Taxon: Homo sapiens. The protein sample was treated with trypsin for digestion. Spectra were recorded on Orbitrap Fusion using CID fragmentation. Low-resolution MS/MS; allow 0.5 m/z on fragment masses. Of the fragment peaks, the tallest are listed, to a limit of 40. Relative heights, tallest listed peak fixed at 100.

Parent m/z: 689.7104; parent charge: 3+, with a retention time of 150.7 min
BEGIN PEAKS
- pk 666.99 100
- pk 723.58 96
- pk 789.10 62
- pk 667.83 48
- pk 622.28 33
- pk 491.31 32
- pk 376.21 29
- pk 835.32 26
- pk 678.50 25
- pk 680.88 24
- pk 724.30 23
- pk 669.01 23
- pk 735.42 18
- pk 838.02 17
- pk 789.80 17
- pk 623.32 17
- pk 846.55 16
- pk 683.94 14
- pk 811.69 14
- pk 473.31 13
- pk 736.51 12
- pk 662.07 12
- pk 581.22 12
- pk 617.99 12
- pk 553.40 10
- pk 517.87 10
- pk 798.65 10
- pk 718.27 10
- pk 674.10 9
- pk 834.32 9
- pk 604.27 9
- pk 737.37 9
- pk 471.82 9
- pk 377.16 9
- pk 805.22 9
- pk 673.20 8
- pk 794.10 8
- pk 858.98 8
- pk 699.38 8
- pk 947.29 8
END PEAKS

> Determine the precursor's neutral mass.
Neutral mass: 2066.109 Da; formula: (m/z − 1.00728) × 3.

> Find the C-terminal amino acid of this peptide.
K (lysine).

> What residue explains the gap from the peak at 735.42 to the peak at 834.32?
Taking the difference yields 98.90, in agreement with valine (V), residue mass 99.07.

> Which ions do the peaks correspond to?
376.21 [y1] | 491.31 [y2] | 622.28 [y3] | 735.42 [y4] | 834.32 [y5] | 724.30 [y10^2+] | 838.02 [y12^2+] | 553.40 [b7^2+] | 723.58 [b10^2+] | 789.10 [b11^2+] | 604.27 [y3-18 or b3-17] | 718.27 [b4-18 or y4-17] | 846.55 [b12^2+ or b5-18] | 683.94 [p-18^3+] | 377.16 [y1 isotope] | 623.32 [y3 isotope]

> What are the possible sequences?
(tmt)-YEVDQQIQVLMDK(tmt) [99%]

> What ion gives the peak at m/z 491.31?
The ion y2 gives the peak at m/z 491.31; it corresponds to the last 2 residues (DK), charge 1+.

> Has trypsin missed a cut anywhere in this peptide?
Zero.

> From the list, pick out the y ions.
y1, y2, y3, y4, y5, y10 and y12.